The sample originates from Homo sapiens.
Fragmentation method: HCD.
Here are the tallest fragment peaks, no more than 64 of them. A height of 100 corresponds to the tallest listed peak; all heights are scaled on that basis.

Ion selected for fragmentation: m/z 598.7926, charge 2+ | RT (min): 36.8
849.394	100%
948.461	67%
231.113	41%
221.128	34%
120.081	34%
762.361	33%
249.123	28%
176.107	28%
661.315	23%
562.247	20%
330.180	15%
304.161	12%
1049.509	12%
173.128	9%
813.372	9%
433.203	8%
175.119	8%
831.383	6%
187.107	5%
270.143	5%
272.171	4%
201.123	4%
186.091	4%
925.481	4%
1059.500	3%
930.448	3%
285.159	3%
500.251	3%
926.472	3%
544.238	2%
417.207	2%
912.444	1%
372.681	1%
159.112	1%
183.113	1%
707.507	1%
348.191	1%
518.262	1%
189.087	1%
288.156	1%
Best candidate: FTVSTVEEER - firm, 99%
Chemical formula: C51H81N13O20
Theoretical neutral mass: 1195.5721 Da
Precursor mass error: -1.2 ppm
Bonds covered: 9 of 9
Protein: Persulfide dioxygenase ETHE1, mitochondrial (ETHE1, O95571)
Position in protein: 200-209
Protein's organism: Homo sapiens
Residues whose order the peaks leave open: none
Fragment annotation:
849.394	100% <y7>
948.461	67% <y8>
231.113	41% <b2-H2O>
221.128	34% <a2>
120.081	34% <Imm-F>
762.361	33% <y6>
249.123	28% <b2>
176.107	28% <unknown>
661.315	23% <y5>
562.247	20% <y4>
330.180	15% <b3-H2O>
304.161	12% <y2>
1049.509	12% <y9>
173.128	9% <internal-TV-CO>
813.372	9% <unknown>
433.203	8% <y3>
175.119	8% <y1>
831.383	6% <y7-H2O>
187.107	5% <internal-VS>
270.143	5% <internal-TVS-H2O>
272.171	4% <unknown>
201.123	4% <internal-TV>
186.091	4% <unknown>
925.481	4% <unknown>
1059.500	3% <unknown>
930.448	3% <y8-H2O>
285.159	3% <unknown>
500.251	3% <unknown>
926.472	3% <unknown>
544.238	2% <y4-H2O>
417.207	2% <unknown>
912.444	1% <unknown>
372.681	1% <y6-H2O 2+>
159.112	1% <internal-VS-CO>
183.113	1% <internal-TV-H2O>
707.507	1% <unknown>
348.191	1% <b3>
518.262	1% <b5-H2O>
189.087	1% <internal-ST>
288.156	1% <internal-TVS>